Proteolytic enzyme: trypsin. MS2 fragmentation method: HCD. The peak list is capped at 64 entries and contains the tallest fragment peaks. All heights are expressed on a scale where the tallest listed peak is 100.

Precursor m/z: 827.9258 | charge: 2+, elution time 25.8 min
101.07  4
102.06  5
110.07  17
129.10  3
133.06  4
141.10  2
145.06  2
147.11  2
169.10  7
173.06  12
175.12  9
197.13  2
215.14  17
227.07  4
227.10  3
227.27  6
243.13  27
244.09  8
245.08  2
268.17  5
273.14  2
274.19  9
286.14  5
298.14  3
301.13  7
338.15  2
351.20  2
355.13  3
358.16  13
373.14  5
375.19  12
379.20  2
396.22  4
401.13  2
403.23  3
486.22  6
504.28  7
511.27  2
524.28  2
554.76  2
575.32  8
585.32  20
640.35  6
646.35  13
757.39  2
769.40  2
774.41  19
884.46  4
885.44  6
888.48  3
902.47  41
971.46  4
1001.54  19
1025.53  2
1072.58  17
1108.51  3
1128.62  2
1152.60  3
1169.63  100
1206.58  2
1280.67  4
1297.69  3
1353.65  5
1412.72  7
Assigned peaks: imm Q at 101.07; imm E at 102.06; PA-CO internal at 141.10; PA internal at 169.10; y1 at 175.12; a2 at 215.14; ED-H2O internal at 227.07; b2 at 243.13; DQ internal at 244.09; ED internal at 245.08; PAV internal at 268.17; y2 at 274.19; EDQ-H2O internal at 355.13; b3 at 358.16; EDQ internal at 373.14; y7-NH3²⁺ at 379.20; QPAV internal at 396.22; y3 at 403.23; b4 at 486.22; y4 at 504.28; PAVQQ internal at 524.28; y5 at 575.32; y11²⁺ at 585.32; y12-H2O²⁺ at 640.35; y6 at 646.35; y7-NH3 at 757.39; y7 at 774.41; y8-H2O at 884.46; y8-NH3 at 885.44; y8 at 902.47; y9 at 1001.54; y10 at 1072.58; y11-NH3 at 1152.60; y11 at 1169.63; y12-NH3 at 1280.67; y12 at 1297.69; y13 at 1412.72
First choice: LEDQPAVQQAATEVR - secure
Elemental formula: C69H115N21O26; Error: +2.9 ppm; Matched intensity: 79%; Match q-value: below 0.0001